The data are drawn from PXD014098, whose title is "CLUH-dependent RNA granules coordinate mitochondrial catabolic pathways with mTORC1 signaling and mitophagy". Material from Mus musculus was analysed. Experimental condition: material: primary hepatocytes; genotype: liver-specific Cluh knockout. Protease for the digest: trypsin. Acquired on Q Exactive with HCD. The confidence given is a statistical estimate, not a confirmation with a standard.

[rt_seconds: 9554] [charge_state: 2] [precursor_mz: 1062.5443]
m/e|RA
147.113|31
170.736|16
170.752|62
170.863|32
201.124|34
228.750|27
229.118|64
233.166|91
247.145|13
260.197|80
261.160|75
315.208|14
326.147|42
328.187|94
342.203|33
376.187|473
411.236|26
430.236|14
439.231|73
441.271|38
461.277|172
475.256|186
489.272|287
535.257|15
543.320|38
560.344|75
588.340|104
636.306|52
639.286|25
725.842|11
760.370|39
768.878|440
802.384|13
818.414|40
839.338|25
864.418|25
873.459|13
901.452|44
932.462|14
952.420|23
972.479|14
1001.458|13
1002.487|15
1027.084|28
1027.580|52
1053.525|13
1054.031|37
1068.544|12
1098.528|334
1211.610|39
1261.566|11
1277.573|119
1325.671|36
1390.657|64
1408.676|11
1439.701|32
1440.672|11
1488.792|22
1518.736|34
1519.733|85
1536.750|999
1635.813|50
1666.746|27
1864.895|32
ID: FIDLVPNNLPHEVTC(cam)DIK
Probability correct: 99%
Formula: C95H150N24O29S | Calculated monoisotopic mass: 2123.0721 Da | Bonds covered: 12 of 17 | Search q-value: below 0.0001 | Source protein: Cytochrome P450 2C54 (Cyp2c54, Q6XVG2) | Position in protein: 358-375 | Organism: Mus musculus | Measured neutral mass: 2123.074 Da
Identified fragments: 147.113 -> y1; 260.197 -> y2; 535.257 -> y4; 636.306 -> y5; 864.418 -> y7; 1098.528 -> y9; 1211.610 -> y10; 1439.701 -> y12; 1536.750 -> y13; 768.878 -> y13²⁺; 1635.813 -> y14; 818.414 -> y14²⁺; 932.462 -> y16²⁺; 261.160 -> b2; 376.187 -> b3; 489.272 -> b4; 588.340 -> b5; 1488.792 -> b13; 1864.895 -> b16; 1518.736 -> y13-H2O; 1519.733 -> y13-NH3; 760.370 -> y13-NH3²⁺; 233.166 -> a2; 461.277 -> a4; 560.344 -> a5; 1054.031 -> precursor-NH3²⁺; 201.124 -> internal VT; 229.118 -> internal ID; 326.147 -> internal PNN; 328.187 -> internal DLV; 342.203 -> internal IDL; 439.231 -> internal PNNL; 441.271 -> internal IDLV